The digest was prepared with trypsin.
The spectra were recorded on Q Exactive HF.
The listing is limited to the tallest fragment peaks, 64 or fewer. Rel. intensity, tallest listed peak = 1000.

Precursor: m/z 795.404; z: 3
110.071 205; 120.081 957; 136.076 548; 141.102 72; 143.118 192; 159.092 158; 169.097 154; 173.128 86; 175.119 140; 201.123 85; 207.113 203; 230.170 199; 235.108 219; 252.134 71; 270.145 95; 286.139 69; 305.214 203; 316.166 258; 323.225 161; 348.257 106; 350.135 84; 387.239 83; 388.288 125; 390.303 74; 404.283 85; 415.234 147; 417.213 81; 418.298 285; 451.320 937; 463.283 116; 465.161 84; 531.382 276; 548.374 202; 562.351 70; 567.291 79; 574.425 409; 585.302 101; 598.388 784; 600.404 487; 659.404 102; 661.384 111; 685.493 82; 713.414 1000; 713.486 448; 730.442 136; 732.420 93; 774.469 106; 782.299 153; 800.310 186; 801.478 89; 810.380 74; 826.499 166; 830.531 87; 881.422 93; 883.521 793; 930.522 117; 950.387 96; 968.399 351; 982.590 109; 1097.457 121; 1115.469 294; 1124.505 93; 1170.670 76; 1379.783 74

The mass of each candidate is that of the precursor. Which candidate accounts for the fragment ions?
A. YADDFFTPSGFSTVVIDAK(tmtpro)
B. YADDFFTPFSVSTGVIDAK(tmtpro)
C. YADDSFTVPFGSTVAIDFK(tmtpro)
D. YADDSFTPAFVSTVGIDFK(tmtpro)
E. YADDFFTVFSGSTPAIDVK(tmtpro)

Answer: D
The b and y ion matches total 4 for A, 4 for B, 8 for C, 13 for D and 4 for E.

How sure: high
Assigned peaks: y3 713.414; Imm-F 120.081; y1 451.320; y5 883.521; y2 598.388; Imm-Y 136.076; b9 968.399; b10 1115.469; internal PAF 316.166; b2 235.108; a2 207.113; intact tag 305.214; b7 800.310; y4 826.499; internal PA 169.097; b7-H2O 782.299; internal PAFV 415.234; b10-H2O 1097.457; y6 982.590; b9-H2O 950.387; internal TPA 270.145; internal TV-CO 173.128; internal TV 201.123; b4 465.161; b3 350.135; internal FTPA 417.213; y8 1170.670; internal PA-CO 141.102; internal TPA-H2O 252.134; internal GID 286.139